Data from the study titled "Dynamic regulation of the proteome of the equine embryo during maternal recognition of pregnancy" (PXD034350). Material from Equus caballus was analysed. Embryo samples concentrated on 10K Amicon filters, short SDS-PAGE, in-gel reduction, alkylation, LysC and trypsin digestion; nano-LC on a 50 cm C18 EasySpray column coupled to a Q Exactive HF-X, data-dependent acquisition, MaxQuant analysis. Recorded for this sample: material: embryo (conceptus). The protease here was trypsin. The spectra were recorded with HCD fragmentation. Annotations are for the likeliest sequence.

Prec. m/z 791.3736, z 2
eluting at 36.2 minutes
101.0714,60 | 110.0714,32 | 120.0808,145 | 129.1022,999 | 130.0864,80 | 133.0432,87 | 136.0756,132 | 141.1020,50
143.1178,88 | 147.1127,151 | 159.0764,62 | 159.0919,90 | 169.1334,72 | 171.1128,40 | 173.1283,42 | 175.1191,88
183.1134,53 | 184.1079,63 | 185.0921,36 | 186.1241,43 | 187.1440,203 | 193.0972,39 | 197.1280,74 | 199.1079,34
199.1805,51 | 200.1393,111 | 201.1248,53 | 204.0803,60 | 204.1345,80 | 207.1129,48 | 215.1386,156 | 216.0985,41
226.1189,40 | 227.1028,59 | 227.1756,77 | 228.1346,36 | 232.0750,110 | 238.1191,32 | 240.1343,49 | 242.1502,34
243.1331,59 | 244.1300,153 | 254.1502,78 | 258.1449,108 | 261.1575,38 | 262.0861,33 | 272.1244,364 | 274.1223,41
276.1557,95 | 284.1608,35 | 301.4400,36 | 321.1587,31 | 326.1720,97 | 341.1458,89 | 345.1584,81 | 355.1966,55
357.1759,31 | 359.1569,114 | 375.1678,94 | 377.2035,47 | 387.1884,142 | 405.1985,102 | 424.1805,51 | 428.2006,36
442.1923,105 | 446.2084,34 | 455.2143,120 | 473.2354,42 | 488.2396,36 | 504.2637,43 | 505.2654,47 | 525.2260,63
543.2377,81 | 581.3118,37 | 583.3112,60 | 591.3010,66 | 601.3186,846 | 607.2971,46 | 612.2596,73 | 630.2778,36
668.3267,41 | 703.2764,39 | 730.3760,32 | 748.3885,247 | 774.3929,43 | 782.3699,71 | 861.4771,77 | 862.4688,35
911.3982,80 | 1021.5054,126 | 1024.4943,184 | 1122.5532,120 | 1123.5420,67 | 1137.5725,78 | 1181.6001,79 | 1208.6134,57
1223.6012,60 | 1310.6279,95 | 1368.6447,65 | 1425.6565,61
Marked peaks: imm. F at 120.0808; a1+ at 129.1022; y1-NH3+ at 130.0864; imm. C(cam) at 133.0432; y1+ at 147.1127; int PV-CO at 169.1334; int PV at 197.1280; a2+ at 244.1300; y2-H2O+ at 258.1449; int TC[Carbamidomethyl] at 262.0861; b2+ at 272.1244; int C[Carbamidomethyl]L at 274.1223; y2+ at 276.1557; int PVE at 326.1720; b3-H2O+ at 341.1458; b3+ at 359.1569; int TC[Carbamidomethyl]L at 375.1678; y3-H2O+ at 387.1884; y3+ at 405.1985; b4-H2O+ at 442.1923; int PVEE at 455.2143; y4+ at 504.2637; b5-H2O+ at 543.2377; y5-H2O+ at 583.3112; y5+ at 601.3186; b6-H2O+ at 703.2764; y6-H2O+ at 730.3760; y6+ at 748.3885; p-H2O++ at 782.3699; y7+ at 861.4771; y8+ at 1021.5054; y9+ at 1122.5532; y10+ at 1223.6012; y11+ at 1310.6279; y12+ at 1425.6565
Match: [Carbamidomethyl]-VDSTTC[Carbamidomethyl]LFPVEEK (prob. 0.80) / VD[Carbamidomethyl]STTC[Carbamidomethyl]LFPVEEK (prob. 0.05) / anything else (prob. 0.15)
Localization is not certain.
Protein match: glutamine--fructose-6-phosphate transaminase (isomerizing) (GFPT1, A0A9L0SRQ5)
Organism: Equus caballus